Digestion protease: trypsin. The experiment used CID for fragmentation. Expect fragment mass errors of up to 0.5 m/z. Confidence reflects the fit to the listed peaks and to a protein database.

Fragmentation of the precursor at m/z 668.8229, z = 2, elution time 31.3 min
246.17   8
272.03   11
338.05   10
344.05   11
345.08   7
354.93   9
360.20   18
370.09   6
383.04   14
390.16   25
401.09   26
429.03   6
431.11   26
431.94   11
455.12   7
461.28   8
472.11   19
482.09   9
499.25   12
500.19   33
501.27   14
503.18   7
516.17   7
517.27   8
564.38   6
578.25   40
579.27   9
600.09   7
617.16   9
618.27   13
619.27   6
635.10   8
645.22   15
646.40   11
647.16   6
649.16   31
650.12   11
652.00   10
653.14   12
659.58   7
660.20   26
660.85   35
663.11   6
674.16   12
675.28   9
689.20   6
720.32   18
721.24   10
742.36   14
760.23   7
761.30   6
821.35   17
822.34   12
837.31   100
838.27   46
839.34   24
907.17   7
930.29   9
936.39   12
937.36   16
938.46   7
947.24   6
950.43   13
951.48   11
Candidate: VGDEVYGNINEK
Confidence in the match: 0.99
Close rivals: none close
Mods: none; Theoretical neutral mass: 1335.6307 Da; Precursor error: +0.4 ppm; Bonds covered: 7 of 11; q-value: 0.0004; Observed mass: 1335.631 Da
Peak annotations: 272.03 (b3), 383.04 (b4-H2O), 390.16 (y3), 401.09 (b4), 472.11 (a5), 482.09 (b5-H2O), 500.19 (b5), 501.27 (b5 iso1), 503.18 (y4), 617.16 (y5), 645.22 (b6-H2O), 663.11 (b6), 674.16 (y6), 720.32 (b7), 721.24 (b7 iso1), 837.31 (y7), 838.27 (y7 iso1), 930.29 (b9-NH3), 936.39 (y8), 947.24 (b9)